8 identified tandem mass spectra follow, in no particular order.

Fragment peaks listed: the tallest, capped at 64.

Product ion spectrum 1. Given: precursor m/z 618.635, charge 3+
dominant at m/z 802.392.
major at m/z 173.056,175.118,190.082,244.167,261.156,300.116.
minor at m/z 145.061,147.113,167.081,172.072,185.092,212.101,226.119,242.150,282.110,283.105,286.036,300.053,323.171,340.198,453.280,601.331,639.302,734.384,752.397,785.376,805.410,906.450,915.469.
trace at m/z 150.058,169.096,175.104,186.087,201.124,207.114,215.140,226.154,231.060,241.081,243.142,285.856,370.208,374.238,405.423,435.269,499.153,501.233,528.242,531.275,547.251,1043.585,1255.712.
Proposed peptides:
- DGQPSDPNKLPSVEENK	fairly confident
Bond coverage: 6 of 16; Source protein: Nuclear receptor coactivator 6 (NCOA6, Q14686); Position in protein: 1461-1477; Taxon: Homo sapiens; Measured neutral mass: 1852.883 Da; Order not shown by the fragments: D1-G2, Q3-N8, P11-E15
Annotation: {"a_2+": 145.061, "y_1+": 147.113, "b_2+": 173.056, "y_2+": 261.156, "internal PSD-H2O": 282.110, "b_3-H2O+": 283.105, "internal PSD": 300.116, "internal PNK": 340.198, "internal PNKL": 453.280, "y_4-H2O+": 501.233, "y_7-NH3+": 785.376, "y_7+": 802.392, "y_8+": 915.469, "y_9+": 1043.585}

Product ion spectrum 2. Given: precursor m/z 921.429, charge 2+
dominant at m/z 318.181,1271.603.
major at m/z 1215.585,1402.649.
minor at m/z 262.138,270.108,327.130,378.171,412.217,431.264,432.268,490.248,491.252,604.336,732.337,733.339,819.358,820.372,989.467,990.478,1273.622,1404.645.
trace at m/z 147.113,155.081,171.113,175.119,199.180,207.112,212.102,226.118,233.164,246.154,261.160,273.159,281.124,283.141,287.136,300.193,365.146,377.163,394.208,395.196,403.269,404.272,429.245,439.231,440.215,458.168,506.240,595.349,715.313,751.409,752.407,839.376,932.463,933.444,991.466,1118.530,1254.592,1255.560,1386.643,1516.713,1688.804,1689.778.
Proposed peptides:
- GPGDLMGPQGLSPEEMAR	confident
Bond coverage: 12 of 17; Source protein: B-cell CLL/lymphoma 9-like protein (BCL9L, Q86UU0); Position in protein: 802-819; Taxon: Homo sapiens; Measured neutral mass: 1840.843 Da; Order not shown by the fragments: G1-P2, G7-Q9, P13-E14, E15-M16
Annotation: {"b_2+": 155.081, "y_1+": 175.119, "b_3+": 212.102, "y_2+": 246.154, "internal PGD": 270.108, "internal GPQ": 283.141, "b_4+": 327.130, "a_5+": 412.217, "b_5+": 440.215, "y_4+": 506.240, "y_6-NH3+": 715.313, "y_6+": 732.337, "y_7+": 819.358, "y_8+": 932.463, "y_9+": 989.467, "y_12-NH3+": 1254.592, "y_12+": 1271.603, "y_13+": 1402.649}

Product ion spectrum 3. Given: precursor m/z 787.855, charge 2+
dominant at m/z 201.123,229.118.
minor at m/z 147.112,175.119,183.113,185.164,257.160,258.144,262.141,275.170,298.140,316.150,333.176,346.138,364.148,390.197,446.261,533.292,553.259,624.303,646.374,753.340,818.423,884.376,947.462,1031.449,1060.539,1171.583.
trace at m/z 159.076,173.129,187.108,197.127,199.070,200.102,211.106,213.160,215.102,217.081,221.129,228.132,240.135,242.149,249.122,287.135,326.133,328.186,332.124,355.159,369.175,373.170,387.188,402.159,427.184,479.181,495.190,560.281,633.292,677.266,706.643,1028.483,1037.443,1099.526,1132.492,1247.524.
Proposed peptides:
- VEVDTFMEAYDQK	confident
Bond coverage: 11 of 12; Source protein: Ribosomal RNA-processing protein 7 homolog A (RRP7A, Q9Y3A4); Position in protein: 171-183; Taxon: Homo sapiens; Measured neutral mass: 1573.695 Da; Order not shown by the fragments: V1-E2
Annotation: {"y_1+": 147.112, "internal VD-CO": 187.108, "internal DT-H2O": 199.070, "a_2+": 201.123, "b_2-H2O+": 211.106, "internal VD": 215.102, "internal DT": 217.081, "internal TF-CO": 221.129, "b_2+": 229.118, "internal TF": 249.122, "y_2-H2O+": 257.160, "y_2-NH3+": 258.144, "y_2+": 275.170, "internal VDT-H2O": 298.140, "internal VDT": 316.150, "b_3+": 328.186, "internal MEA": 332.124, "internal DTF-H2O": 346.138, "internal DTF": 364.148, "y_3-NH3+": 373.170, "y_3+": 390.197, "internal DTFM": 495.190, "y_4+": 553.259, "y_5+": 624.303, "y_6+": 753.340, "y_7+": 884.376, "y_8+": 1031.449, "y_9+": 1132.492, "y_10+": 1247.524}

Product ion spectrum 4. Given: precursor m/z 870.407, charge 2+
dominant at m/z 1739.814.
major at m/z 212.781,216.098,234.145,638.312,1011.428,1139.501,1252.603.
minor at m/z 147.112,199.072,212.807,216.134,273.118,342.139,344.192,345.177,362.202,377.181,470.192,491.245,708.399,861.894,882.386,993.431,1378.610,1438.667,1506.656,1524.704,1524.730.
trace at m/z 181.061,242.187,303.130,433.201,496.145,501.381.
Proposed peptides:
- SQSGQIKEEDFEQSK	confident
Bond coverage: 10 of 14; Source protein: Transcription factor 20 (TCF20, Q9UGU0); Position in protein: 923-937; Taxon: Homo sapiens; Measured neutral mass: 1738.799 Da; Order not shown by the fragments: S1-Q2, G4-Q5, I6-K7, E9-D10
Annotation: {"y_1+": 147.112, "b_2-NH3+": 199.072, "b_2+": 216.098, "y_2-H2O+": 216.134, "y_2+": 234.145, "internal IK": 242.187, "internal QSG": 273.118, "b_3+": 303.130, "b_4-H2O+": 342.139, "y_3-H2O+": 344.192, "y_3-NH3+": 345.177, "y_3+": 362.202, "b_5-H2O+": 470.192, "y_4+": 491.245, "y_5+": 638.312, "parent-NH3++": 861.894, "y_7+": 882.386, "y_8+": 1011.428, "y_10+": 1252.603, "b_12+": 1378.610, "b_13+": 1506.656, "y_13+": 1524.730, "parent+": 1739.814}

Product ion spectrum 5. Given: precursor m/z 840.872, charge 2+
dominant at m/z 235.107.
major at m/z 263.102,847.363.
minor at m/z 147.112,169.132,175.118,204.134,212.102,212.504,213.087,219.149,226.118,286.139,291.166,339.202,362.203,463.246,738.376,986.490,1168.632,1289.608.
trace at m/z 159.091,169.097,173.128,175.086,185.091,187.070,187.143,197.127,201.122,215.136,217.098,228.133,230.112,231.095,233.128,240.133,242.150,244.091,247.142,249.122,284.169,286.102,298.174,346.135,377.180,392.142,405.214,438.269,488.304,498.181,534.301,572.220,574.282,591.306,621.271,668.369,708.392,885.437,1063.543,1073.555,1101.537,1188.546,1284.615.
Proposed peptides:
- DFETSDTFFQTASGK	confident
Bond coverage: 13 of 14; Source protein: Breast cancer type 2 susceptibility protein (BRCA2, P51587); Position in protein: 1420-1434; Taxon: Homo sapiens; Measured neutral mass: 1679.729 Da; Order not shown by the fragments: D1-F2
Annotation: {"y_1+": 147.112, "y_2+": 204.134, "internal QT-H2O": 212.102, "internal ET-H2O": 213.087, "internal QT": 230.112, "internal ET": 231.095, "a_2+": 235.107, "internal TF": 249.122, "b_2+": 263.102, "y_3+": 291.166, "y_4+": 362.203, "internal FQT": 377.180, "b_3+": 392.142, "y_5+": 463.246, "y_6-NH3+": 574.282, "y_6+": 591.306, "y_7+": 738.376, "y_8+": 885.437, "y_9+": 986.490, "y_10+": 1101.537, "y_11+": 1188.546, "y_12+": 1289.608}

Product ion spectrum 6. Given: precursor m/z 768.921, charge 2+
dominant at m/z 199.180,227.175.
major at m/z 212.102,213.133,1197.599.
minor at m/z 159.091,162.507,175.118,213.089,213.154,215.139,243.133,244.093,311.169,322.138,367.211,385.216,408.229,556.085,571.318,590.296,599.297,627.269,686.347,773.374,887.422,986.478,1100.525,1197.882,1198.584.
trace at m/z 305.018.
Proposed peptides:
- IILPNVNSDSVHTK	confident
Bond coverage: 9 of 13; Source protein: Probable JmjC domain-containing histone demethylation protein 2C (JMJD1C, Q15652); Position in protein: 1354-1367; Taxon: Homo sapiens; Measured neutral mass: 1535.827 Da; Order not shown by the fragments: S10-V11, H12-K14
Annotation: {"a_2+": 199.180, "internal PN": 212.102, "b_2+": 227.175, "internal PNV": 311.169, "y_3-H2O+": 367.211, "y_3+": 385.216, "y_5+": 571.318, "y_11-H2O++": 590.296, "y_11++": 599.297, "internal PNVNSD": 627.269, "y_6+": 686.347, "y_7+": 773.374, "y_8+": 887.422, "y_9+": 986.478, "y_10+": 1100.525, "y_11+": 1197.599}

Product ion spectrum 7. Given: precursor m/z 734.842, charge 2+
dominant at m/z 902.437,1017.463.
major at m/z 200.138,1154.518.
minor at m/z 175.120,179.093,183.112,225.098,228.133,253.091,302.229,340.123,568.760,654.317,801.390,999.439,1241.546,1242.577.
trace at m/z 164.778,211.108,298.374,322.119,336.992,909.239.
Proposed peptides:
- NISHDTFGTTYGR	confident
Bond coverage: 7 of 12; Source protein: Ribosome production factor 2 homolog (RPF2, Q9H7B2); Position in protein: 253-265; Taxon: Homo sapiens; Measured neutral mass: 1467.669 Da; Order not shown by the fragments: N1-I2, G8-G12
Annotation: {"y_1+": 175.120, "a_2+": 200.138, "b_2-NH3+": 211.108, "internal SH": 225.098, "b_2+": 228.133, "internal HD": 253.091, "internal SHD": 340.123, "y_10-H2O++": 568.760, "y_6+": 654.317, "y_7+": 801.390, "y_8+": 902.437, "y_9-H2O+": 999.439, "y_9+": 1017.463, "y_10+": 1154.518, "y_11+": 1241.546}

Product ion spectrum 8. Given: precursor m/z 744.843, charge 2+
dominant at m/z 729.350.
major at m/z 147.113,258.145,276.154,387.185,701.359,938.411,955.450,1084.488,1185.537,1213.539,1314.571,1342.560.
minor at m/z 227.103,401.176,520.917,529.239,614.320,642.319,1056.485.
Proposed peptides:
- RDEQLSPEEEEK	confident
Bond coverage: 8 of 11; Source protein: Fos-related antigen 2 (FOSL2, P15408); Position in protein: 115-126; Taxon: Homo sapiens; Measured neutral mass: 1487.671 Da; Order not shown by the fragments: R1-E3, P7-E8
Annotation: {"y_1+": 147.113, "internal PE": 227.103, "y_2-H2O+": 258.145, "y_2+": 276.154, "y_3-H2O+": 387.185, "b_3+": 401.176, "b_4+": 529.239, "a_5+": 614.320, "b_5+": 642.319, "a_6+": 701.359, "b_6+": 729.350, "b_8-NH3+": 938.411, "b_8+": 955.450, "b_9+": 1084.488, "a_10+": 1185.537, "b_10+": 1213.539, "y_11-H2O+": 1314.571, "b_11+": 1342.560}

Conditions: Sample source (organism): Homo sapiens. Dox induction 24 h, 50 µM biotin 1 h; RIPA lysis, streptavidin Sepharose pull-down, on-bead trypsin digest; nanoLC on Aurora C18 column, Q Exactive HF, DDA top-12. For digestion, trypsin was used. The spectra were recorded on Q Exactive HF. Fragment peaks have been charge-reduced to 1+ wherever their charge could be determined.